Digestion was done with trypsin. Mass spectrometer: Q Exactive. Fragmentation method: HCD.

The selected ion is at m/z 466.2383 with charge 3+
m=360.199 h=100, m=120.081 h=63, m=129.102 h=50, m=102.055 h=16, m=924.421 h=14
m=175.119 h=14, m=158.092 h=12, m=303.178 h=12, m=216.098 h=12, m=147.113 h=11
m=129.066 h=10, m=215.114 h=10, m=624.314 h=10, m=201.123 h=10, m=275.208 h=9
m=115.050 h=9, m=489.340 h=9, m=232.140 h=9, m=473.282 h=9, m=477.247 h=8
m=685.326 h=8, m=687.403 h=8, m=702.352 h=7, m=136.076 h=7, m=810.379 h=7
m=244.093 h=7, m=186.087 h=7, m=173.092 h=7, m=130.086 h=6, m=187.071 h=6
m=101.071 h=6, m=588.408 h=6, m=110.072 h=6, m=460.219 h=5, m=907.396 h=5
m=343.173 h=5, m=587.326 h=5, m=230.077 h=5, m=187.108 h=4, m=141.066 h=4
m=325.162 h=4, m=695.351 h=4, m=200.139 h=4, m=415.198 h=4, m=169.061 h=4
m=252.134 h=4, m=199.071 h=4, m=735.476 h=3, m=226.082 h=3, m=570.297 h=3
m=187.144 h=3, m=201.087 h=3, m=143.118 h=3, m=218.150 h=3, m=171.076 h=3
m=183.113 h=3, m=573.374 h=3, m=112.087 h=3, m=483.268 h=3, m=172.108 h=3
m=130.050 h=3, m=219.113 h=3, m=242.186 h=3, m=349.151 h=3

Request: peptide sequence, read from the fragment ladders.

For the precursor at m/z 466.2383 in charge state 3+, the neutral mass is 1395.693 Da.

From a start of water plus a proton (19.018), the y ions read from the C-terminal end:
y1 175.119: +156.101 = R
y2 232.140: +57.021 = G
y3 303.178: +71.038 = A
y4 360.199: +57.021 = G
y5 473.282: +113.083 = L/I
y6 587.326: +114.044 = N
y7 702.352: +115.026 = D
Subtracting the last y ion from MH+: 694.35 = a stretch that the mass alone does not identify

For the b series, read from the N-terminus and start from a proton (1.007):
b? 477.247: +476.240 = a stretch that the mass alone does not identify
b? 624.314: +147.067 = F
b? 695.351: +71.037 = A
b? 810.379: +115.028 = D
b? 924.421: +114.042 = N

Combined: (476.240 Da)FADNLGAGR. These steps give only the mass of each gap. L is written for L/I.

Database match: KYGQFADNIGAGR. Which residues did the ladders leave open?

The gap of 476.240 is KYGQ, calculated 476.238.
Peptide mass: 1395.690 Da (calculated).

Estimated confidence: 99%
Fragment annotation:
m/z 101.071: immonium Q
m/z 112.087: immonium R-17
m/z 120.081: immonium F
m/z 129.066: internal GA
m/z 136.076: immonium Y
m/z 158.092: y1-17
m/z 175.119: y1
m/z 186.087: internal GQ
m/z 187.071: internal AD
m/z 215.114: y2-17
m/z 219.113: internal FA
m/z 230.077: internal DN
m/z 232.140: y2
m/z 303.178: y3
m/z 343.173: y4-17
m/z 349.151: internal YGQ
m/z 360.199: y4
m/z 460.219: b4-17
m/z 473.282: y5
m/z 477.247: b4
m/z 570.297: y6-17
m/z 587.326: y6
m/z 624.314: b5
m/z 685.326: y7-17
m/z 695.351: b6
m/z 702.352: y7
m/z 810.379: b7
m/z 907.396: b8-17
m/z 924.421: b8